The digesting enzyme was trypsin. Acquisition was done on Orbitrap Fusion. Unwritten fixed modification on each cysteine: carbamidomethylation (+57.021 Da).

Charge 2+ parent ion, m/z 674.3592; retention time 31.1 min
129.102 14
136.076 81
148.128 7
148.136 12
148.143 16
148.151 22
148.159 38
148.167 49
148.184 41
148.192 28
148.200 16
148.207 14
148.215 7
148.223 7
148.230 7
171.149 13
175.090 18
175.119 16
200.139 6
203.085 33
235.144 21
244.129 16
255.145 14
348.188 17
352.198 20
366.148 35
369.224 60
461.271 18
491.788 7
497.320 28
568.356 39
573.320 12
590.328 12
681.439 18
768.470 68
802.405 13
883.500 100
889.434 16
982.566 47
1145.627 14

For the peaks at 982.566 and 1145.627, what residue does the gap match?
The gap amounts to 163.061; the matching residue is tyrosine (Y) at residue mass 163.063.

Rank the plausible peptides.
{"MAYVDSIAKPPR": "99%"}

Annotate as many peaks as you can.
immonium Y (136.076), a2 (175.090), y1 (175.119), internal-AK (200.139), b2 (203.085), y2-NH3 (255.145), y3-NH3 (352.198), b3 (366.148), y3 (369.224), y9++ (491.788), y4 (497.320), y5 (568.356), y10++ (573.320), y6 (681.439), y7 (768.470), y8 (883.500), y9 (982.566), y10 (1145.627)

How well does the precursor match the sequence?
Compared with the calculated m/z (674.3581), the error amounts to +1.6 ppm.

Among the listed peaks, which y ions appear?
y1, y3, y4, y5, y6, y7, y8, y9 and y10.

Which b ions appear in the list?
b2 and b3.

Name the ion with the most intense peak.
m/z 883.500 represents y8, namely the last 8 residues (DSIAKPPR), charge 1+.